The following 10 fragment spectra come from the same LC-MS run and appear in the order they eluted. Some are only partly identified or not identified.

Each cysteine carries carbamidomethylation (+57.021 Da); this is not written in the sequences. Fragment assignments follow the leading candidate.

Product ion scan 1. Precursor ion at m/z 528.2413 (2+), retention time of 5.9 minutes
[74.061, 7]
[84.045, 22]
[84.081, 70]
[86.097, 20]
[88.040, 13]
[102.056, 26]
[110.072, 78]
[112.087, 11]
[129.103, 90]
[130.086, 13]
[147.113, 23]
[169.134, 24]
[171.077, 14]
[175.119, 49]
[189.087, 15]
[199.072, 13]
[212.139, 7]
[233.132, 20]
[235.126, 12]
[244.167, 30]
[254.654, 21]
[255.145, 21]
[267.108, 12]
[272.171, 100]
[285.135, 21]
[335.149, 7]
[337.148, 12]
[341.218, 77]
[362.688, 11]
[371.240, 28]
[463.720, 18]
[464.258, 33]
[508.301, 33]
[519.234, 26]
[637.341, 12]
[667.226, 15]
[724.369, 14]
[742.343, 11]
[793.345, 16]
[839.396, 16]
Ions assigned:
y1	175.119
y2	272.171
y3	371.240
y4	508.301
y4++	254.654
y5	637.341
y6	724.369
y6++	362.688
y7	839.396
y8++	463.720
y2-NH3	255.145
b2-H2O	199.072
b6-H2O	667.226
a1	102.056
a2	189.087
prec-H2O++	519.234
int(EH)	267.108
Imm-E-H2O	84.045
Imm-D	88.040
Imm-H	110.072
Imm-R-NH3	112.087
Candidate: ESDSEHVPR (confidence 0.99)
Modified residues: none
Explained intensity: 52%
Protein match: Kinectin (Ktn1, Q61595)

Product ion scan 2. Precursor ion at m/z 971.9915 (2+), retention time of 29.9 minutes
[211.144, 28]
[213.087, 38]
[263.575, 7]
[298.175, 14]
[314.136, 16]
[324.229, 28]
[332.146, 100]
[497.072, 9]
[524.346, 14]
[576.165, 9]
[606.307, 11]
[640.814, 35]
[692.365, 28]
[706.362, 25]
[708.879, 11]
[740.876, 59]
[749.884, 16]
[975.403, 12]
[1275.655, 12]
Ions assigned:
y3	332.146
b3	298.175
b5	524.346
b12++	706.362
b13++	749.884
y3-H2O	314.136
b13-H2O++	740.876
int(PL)	211.144
int(PD)	213.087
int(PLL)	324.229
Candidate: LSPLLLHHTM[Oxidation]DHSIPDT (confidence 0.90)
Modified residues: oxidation on M10
Explained intensity: 72%
Protein match: Syntenin-2 (Sdcbp2, Q99JZ0)

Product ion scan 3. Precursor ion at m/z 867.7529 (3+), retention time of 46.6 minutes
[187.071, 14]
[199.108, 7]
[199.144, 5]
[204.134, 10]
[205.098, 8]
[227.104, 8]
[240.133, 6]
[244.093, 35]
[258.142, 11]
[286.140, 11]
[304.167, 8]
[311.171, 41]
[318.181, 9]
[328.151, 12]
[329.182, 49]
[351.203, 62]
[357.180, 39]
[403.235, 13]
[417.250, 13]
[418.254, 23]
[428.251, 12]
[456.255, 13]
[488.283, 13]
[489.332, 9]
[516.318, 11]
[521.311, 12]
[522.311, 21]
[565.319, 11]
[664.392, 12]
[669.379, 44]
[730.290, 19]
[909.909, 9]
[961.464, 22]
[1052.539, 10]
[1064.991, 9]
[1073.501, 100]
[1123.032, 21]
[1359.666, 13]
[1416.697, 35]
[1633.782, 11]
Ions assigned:
y2	304.167
y3	417.250
y4	488.283
y12	1359.666
y13	1416.697
y19++	1073.501
y20++	1123.032
b2	187.071
b3	244.093
b4	357.180
y19-NH3++	1064.991
a4	329.182
int(DGI)	286.140
int(PET)	328.151
Candidate: ADGIVPETWTDGPKDTSVEDALER (confidence 0.90)
Modified residues: none
Explained intensity: 47%
Protein match: Large ribosomal subunit protein uL24m (Mrpl24, Q9CQ06)

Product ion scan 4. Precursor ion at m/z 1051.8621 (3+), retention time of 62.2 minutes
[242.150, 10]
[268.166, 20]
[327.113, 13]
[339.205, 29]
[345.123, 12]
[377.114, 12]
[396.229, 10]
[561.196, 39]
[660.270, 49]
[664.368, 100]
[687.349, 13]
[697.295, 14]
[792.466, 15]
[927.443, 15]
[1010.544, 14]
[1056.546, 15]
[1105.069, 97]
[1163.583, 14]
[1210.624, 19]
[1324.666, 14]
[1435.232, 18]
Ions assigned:
y6	664.368
y7	792.466
y9	1010.544
y11	1210.624
y19++	1056.546
y20++	1105.069
b3-H2O	268.166
int(LQ)	242.150
int(PSC-H2O)	327.113
int(PLQ)	339.205
int(PSC)	345.123
int(CSE)	377.114
int(PLQG)	396.229
int(PSCSE)	561.196
int(PSCSEV)	660.270
int(PLQGYQ)	687.349
Candidate: LTAPSCSEVPLQGYQQALEASMKPFVSSK (confidence 0.60); or none of these (confidence 0.40)

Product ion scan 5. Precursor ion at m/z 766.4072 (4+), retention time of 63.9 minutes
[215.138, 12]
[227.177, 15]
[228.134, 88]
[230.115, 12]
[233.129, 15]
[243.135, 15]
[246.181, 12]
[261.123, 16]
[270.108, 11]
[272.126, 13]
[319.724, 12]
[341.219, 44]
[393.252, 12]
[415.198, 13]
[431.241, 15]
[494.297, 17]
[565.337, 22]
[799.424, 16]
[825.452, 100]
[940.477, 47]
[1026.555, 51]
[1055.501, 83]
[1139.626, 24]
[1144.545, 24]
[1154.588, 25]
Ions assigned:
y2	246.181
y3	393.252
b8	825.452
b9	940.477
b10	1055.501
Candidate: AAIHYGVIDDRGGLVDVTRNGM[Oxidation]VPFFVK (confidence 0.60); or none of these (confidence 0.40)

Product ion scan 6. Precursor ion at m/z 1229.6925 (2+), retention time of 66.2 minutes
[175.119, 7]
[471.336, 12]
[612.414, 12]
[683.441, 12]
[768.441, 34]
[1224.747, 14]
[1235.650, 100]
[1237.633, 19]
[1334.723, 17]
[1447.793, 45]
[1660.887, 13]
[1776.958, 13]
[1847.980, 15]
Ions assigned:
y1	175.119
y6	768.441
y11	1235.650
y12	1334.723
y13	1447.793
y15	1660.887
b6	612.414
b7	683.441
Candidate: KGTVLLADNVIVPGTPDFLAYVR (confidence 0.90)
Modified residues: none
Explained intensity: 77%
Protein match: Catechol O-methyltransferase (Comt, O88587)

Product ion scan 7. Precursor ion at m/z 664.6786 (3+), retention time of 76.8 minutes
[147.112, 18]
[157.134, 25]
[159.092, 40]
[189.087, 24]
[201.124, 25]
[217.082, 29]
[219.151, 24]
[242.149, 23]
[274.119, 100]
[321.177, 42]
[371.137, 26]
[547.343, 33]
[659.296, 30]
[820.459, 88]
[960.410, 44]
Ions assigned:
y1	147.112
y3	321.177
y5	547.343
y7	820.459
b2	217.082
b6	659.296
b8	960.410
a2	189.087
int(LS)	201.124
int(SW)	274.119
Imm-W	159.092
Candidate: DTDKQAWDLVSWILSSK (confidence 0.90)
Modified residues: none
Explained intensity: 83%
Protein match: Protein mono-ADP-ribosyltransferase PARP16 (Parp16, Q7TMM8)

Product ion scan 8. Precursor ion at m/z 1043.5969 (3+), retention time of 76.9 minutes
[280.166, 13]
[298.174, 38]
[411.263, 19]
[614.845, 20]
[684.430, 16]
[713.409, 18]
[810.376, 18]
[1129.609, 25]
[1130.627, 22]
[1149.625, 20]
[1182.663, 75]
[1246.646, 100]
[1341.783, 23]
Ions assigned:
y10	1246.646
b6	684.430
b11	1129.609
b12++	614.845
b13	1341.783
b14-NH3++	713.409
int(PTV-H2O)	280.166
int(PTV)	298.174
int(IPTV)	411.263
Candidate: KVTEILTTAGDVITLTIIPTVIYEHM[Oxidation]IK (confidence 0.60); or none of these (confidence 0.40)

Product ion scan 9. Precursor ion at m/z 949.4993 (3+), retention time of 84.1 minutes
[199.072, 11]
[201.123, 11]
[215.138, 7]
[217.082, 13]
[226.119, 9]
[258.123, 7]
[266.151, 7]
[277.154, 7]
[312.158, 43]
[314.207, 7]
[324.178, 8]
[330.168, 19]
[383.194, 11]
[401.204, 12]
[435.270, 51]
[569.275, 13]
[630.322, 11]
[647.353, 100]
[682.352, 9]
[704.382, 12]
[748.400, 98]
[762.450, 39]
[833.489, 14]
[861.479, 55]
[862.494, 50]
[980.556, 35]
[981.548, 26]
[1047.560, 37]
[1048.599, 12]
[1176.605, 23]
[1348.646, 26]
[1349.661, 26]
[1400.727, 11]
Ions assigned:
y3	435.270
y5	647.353
y5++	324.178
y6	748.400
y7	861.479
y8	1047.560
y9	1176.605
y11	1348.646
b2	217.082
b3	330.168
b4	401.204
y5-NH3	630.322
b2-H2O	199.072
b3-H2O	312.158
b4-H2O	383.194
b5-H2O	569.275
b6-H2O	682.352
b9-H2O	981.548
int(SL)	201.123
int(LT)	215.138
int(AW)	258.123
int(LSL)	314.207
y11 iso1	1349.661
Candidate: ESLAWLSLVKEELGDEWLTPDLFR (confidence 0.90)
Modified residues: none
Explained intensity: 76%
Protein match: Deoxyribose-phosphate aldolase (Dera, Q91YP3)

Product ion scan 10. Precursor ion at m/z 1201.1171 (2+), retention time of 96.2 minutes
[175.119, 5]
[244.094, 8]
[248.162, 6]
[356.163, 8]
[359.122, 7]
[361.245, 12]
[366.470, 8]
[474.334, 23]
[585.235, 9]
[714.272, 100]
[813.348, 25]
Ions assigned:
y2	248.162
y3	361.245
y4	474.334
b3	356.163
b5	585.235
b6	714.272
b7	813.348
int(NE)	244.094
int(DNE)	359.122
Candidate: [Gln->pyro-Glu]-QLMDNEVLM[Oxidation]AFTSYATIILTK (confidence 0.90)
Modified residues: cyclisation to pyroglutamate on the N-terminus and oxidation on M9
Explained intensity: 94%
Protein match: Microsomal glutathione S-transferase 1 (Mgst1, Q91VS7)

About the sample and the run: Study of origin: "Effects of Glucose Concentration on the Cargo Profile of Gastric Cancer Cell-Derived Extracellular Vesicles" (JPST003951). organism=Mus musculus. The study asks how glucose availability shapes the cargo of extracellular vesicles released by gastric cancer cells. GAN-KP mouse gastric cancer cells were cultured in normal glucose, high glucose or long-term high glucose (a model of chronic diabetes), and EVs from the conditioned media were profiled by proteomics and transcriptomics. Sample details: strain: GAN-KP gastric cancer cells; material: extracellular vesicles from conditioned medium. The digesting enzyme was trypsin. The measurements were made on Q Exactive.